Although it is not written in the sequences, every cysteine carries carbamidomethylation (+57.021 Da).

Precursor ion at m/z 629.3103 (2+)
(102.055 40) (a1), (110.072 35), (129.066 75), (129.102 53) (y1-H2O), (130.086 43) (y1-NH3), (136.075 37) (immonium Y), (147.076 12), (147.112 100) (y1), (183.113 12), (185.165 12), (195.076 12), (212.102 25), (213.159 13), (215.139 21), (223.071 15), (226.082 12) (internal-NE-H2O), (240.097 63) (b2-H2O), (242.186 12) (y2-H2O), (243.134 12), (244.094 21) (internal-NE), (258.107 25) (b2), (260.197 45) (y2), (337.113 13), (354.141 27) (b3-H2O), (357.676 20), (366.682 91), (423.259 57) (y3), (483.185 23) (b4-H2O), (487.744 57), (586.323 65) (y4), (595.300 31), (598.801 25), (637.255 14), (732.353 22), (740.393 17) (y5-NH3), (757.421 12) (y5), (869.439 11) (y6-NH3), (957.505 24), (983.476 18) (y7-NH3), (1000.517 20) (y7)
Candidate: EQNEK[Carbamyl]YYLK (firm)
Modifications: carbamylation on K5
Chemical formula: C56H84N14O19
Share of listed intensity explained: 56%
Protein: Paired amphipathic helix protein Sin3a (SIN3A, Q96ST3)
Residues: 719-727
Organism: Homo sapiens
Neutral mass: 1256.606 Da
Stretches of unproven order: E1-Q2, N3-E4

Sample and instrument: The analysed material came from Homo sapiens. Sample conditions: strain: LoVo. The digest was prepared with trypsin. MS2 fragmentation method: HCD.